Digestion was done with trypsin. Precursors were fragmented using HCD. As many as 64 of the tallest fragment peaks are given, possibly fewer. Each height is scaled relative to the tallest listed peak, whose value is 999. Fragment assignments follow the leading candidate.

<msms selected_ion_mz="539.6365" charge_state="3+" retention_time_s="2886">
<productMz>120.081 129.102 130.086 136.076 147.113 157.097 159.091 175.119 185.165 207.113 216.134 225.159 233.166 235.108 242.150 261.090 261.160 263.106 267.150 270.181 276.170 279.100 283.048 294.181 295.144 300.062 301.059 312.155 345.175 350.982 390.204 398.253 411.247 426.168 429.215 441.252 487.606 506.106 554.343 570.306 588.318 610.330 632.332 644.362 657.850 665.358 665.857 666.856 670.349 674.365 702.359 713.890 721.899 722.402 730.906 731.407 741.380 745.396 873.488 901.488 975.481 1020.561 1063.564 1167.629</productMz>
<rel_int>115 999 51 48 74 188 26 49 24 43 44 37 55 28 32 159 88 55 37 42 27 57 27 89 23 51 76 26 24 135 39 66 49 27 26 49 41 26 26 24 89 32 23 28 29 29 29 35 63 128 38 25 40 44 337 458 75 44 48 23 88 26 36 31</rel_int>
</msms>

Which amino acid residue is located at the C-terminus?
Residue: lysine (K).

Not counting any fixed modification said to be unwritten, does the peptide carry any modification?
None.

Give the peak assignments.
147.113 = y1 +K; 294.181 = y2 +F; 441.252 = y3 +F; 588.318 = y4 +F; 1063.564 = y8; 610.330 = y9++ +R; 674.365 = y10++ +Q; 730.906 = y11++ +L; 487.606 = y11+++; 157.097 = b2 +GV; 270.181 = b3 +L; 554.343 = b5 +QR; 901.488 = b8 +PSY; 130.086 = y1-NH3; 276.170 = y2-H2O; 570.306 = y4-H2O; 665.358 = y10-H2O++; 665.857 = y10-NH3++; 721.899 = y11-H2O++; 129.102 = a2; 242.150 = int LQ; 267.150 = int FF-CO; 295.144 = int FF; 398.253 = int LQR; 120.081 = immonium F; 136.076 = immonium Y; 722.402 = y11-H2O++ iso1; 731.407 = y11++ iso1

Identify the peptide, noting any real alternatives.
GVLQRPSYKFFFK
Confidence: very strong, 99%